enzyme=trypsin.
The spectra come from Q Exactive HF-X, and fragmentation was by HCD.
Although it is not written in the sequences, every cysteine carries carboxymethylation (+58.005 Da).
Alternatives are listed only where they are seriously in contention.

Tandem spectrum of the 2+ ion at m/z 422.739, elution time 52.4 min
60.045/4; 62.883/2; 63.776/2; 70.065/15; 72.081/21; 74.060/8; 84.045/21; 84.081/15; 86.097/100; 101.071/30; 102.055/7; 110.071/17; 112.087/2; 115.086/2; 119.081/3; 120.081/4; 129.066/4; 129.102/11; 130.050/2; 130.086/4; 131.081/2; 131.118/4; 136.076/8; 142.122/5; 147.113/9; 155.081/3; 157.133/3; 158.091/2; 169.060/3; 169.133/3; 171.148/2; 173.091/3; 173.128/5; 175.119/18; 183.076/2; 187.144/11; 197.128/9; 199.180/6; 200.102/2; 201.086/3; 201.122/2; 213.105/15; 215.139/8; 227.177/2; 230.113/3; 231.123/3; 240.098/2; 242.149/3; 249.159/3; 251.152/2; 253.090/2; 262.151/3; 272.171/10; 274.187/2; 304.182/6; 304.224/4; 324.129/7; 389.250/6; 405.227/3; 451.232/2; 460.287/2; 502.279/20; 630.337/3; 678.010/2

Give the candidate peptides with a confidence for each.
LTQPMVR - 0.98

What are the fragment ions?
86.10 is Imm-L/I | 101.07 is Imm-Q | 84.05 is Imm-Q-17 | 72.08 is Imm-V | 502.28 is y4 | 175.12 is y1 | 70.07 is Imm-P | 187.14 is a2 | 197.13 is b2-18 | 215.14 is b2 | 74.06 is Imm-T | 630.34 is y5 | 230.11 is int. TQ | 405.23 is y3 | 158.09 is y1-17 | 112.09 is Imm-R-17 | 274.19 is y2

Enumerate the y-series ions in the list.
y1, y2, y3, y4 and y5.

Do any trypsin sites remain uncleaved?
None present.

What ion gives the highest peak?
m/z 86.097 represents Imm-L/I, namely the immonium ion of leucine or isoleucine.

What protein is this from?
NADH-ubiquinone oxidoreductase 75 kDa subunit, mitochondrial (NDUFS1, A0A5F4VS03, Callithrix jacchus), residues 316 to 322.